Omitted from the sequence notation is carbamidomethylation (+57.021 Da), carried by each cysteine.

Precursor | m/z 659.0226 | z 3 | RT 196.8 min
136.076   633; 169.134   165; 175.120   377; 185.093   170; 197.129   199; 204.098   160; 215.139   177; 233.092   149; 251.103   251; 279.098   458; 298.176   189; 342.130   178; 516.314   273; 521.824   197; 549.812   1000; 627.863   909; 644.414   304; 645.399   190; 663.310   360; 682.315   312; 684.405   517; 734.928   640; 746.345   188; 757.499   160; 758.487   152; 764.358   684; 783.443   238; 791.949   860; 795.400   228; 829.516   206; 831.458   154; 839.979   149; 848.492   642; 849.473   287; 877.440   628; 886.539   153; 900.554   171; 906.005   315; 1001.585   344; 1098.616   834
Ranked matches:
1) RYDLN(+0.98)TLPDELKELVR (0.95)
Modified residues: deamidation on N5 | Formula: C87H143N23O29 | Precursor error: +1.9 ppm | Intensity explained: 41% | Neutral mass: 1974.046 Da | Order taken from the database: R1-N5, P8-D9, E13-V15
What each peak is: 136.076 (Imm-Y), 175.120 (y_1), 342.130 (int. PDE), 516.314 (y_4), 549.812 (y_9^2+), 644.414 (y_5), 663.310 (b_5), 746.345 (b_6-18), 757.499 (y_6), 764.358 (b_6), 877.440 (b_7), 886.539 (y_7), 1098.616 (y_9)

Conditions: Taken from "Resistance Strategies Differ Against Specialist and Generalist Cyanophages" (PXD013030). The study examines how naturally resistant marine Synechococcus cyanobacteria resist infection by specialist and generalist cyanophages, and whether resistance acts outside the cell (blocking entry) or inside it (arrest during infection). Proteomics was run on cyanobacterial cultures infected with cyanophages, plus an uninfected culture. Sample details: organism: Synechococcus; treatment: cyanophage infection. Digestion protease: trypsin. Instrument: Q Exactive (fragmentation by HCD).